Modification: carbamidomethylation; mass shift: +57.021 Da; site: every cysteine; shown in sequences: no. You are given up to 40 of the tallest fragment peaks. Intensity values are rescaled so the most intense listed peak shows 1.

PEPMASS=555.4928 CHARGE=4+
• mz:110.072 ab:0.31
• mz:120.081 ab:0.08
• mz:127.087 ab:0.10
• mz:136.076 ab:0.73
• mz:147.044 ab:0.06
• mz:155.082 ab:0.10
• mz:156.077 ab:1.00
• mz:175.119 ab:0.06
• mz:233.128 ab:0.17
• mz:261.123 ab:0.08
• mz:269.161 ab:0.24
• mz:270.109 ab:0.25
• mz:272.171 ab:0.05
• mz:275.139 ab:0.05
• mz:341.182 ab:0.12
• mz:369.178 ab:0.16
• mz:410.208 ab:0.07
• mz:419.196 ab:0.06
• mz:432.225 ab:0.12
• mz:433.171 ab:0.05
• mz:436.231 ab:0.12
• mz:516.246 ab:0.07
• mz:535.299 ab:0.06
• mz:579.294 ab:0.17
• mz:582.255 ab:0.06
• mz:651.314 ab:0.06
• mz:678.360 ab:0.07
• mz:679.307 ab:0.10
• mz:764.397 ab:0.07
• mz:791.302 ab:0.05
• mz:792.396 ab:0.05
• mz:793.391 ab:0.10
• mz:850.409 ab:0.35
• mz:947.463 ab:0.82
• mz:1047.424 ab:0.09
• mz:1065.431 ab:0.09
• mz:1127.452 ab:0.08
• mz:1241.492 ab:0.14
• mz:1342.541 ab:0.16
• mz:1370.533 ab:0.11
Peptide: AMLSGPGQFAENEANEVNFR and a calcium ion in place of two protons (+37.947 Da), position not fixed by the fragments
Assignment confidence: 40%
Alternative assignments: something unlisted (prob. 60%)
Measured neutral mass: 2217.942 Da
Annotated peaks: [(120.08, "imm. F"), (175.12, "y1"), (436.23, "y3"), (535.30, "y4"), (1127.45, "b11"), (1241.49, "b12"), (1342.54, "a13"), (1370.53, "b13")]

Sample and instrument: Species listed for the study: Spodoptera frugiperda and Trichoplusia ni. Recorded for this sample: strain: Sf21; material: cells; extract: tryptic peptides, high pH reversed-phase prefractionated; method: MaxQuant Andromeda peak list, HCD FTMS. Digestion: trypsin. Charge deconvolution was applied to those fragments whose charge was readable.